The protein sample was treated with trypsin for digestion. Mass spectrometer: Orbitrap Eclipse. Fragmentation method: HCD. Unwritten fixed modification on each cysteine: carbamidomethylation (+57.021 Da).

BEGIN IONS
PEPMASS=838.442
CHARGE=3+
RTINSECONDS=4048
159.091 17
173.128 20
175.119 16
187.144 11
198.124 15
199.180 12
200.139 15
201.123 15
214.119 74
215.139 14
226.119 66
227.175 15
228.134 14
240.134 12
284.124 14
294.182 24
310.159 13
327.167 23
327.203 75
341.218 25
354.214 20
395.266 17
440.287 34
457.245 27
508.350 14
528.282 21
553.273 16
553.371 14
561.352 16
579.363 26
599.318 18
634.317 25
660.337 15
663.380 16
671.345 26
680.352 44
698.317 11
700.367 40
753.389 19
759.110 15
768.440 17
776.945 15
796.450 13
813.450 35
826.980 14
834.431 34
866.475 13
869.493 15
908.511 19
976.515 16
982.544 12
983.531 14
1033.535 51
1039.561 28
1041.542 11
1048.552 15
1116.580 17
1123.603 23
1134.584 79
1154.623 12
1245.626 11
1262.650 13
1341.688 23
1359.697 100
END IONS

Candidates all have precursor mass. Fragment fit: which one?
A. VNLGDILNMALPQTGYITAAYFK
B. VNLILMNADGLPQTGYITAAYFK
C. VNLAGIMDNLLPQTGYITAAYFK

VNLILMNADGLPQTGYITAAYFK, choice B.

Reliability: high
Marked peaks:
294.182	y2
457.245	y3
528.282	y4
599.318	y5
700.367	y6
813.450	y7
976.515	y8
1033.535	y9
1134.584	y10
1262.650	y11
1359.697	y12
680.352	y12++
214.119	b2
327.203	b3
440.287	b4
553.371	b5
869.493	b8
1041.542	b10
1154.623	b11
1116.580	y10-H2O
1245.626	y11-NH3
1341.688	y12-H2O
671.345	y12-H2O++
187.144	internal IT-CO
198.124	internal PQ-CO
199.180	internal LI-CO
200.139	internal NL-CO
215.139	internal IT
226.119	internal PQ
227.175	internal LI
228.134	internal NL
327.167	internal PQT
341.218	internal NLI
660.337	internal PQTGYI